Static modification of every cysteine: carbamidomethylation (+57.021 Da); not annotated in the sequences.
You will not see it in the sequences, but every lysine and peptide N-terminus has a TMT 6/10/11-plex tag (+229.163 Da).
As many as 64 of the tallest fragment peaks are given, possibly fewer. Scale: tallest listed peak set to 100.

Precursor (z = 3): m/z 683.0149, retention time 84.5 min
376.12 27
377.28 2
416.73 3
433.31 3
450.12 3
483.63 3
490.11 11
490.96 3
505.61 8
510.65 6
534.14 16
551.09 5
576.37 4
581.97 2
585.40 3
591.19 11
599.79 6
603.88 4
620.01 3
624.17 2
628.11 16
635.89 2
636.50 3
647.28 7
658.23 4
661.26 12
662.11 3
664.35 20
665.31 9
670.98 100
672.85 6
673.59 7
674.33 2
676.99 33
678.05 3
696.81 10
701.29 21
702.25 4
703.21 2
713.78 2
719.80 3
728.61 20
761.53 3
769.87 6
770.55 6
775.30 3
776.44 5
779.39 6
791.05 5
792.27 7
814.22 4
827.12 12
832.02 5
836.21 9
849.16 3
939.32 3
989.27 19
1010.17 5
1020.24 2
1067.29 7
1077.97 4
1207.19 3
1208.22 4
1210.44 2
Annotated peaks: 376.12: y1 +K; 490.11: y2 +N; 591.19: y3 +T; 792.27: y5 +NS; 939.32: b6; 505.61: b7 2+ +A; 1067.29: b8 +G; 534.14: b8 2+; 599.79: b9 2+ +M; 628.11: b10 2+ +G; 728.61: b12 2+ +NS; 836.21: b14 2+ +TN; 661.26: y4-NH3; 775.30: y5-NH3; 676.99: parent-H2O 3+; 377.28: y1 iso1; 490.96: y2 iso1
Interpretation: VEGFNYAGMGNSTNK
P(correct): 0.99
Theoretical neutral mass: 2046.0246 Da
Explained intensity: 36%
Bond coverage: 8 of 14
Protein match: ATP-dependent RNA helicase A (Dhx9, O70133)
Protein positions: 40-54
Taxon: Mus musculus

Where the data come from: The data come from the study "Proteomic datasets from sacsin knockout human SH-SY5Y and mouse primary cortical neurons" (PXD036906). organism=Mus musculus. The digesting enzyme was trypsin. Fragmentation was carried out by CID. Fragment m/z values are accurate only to about 0.5.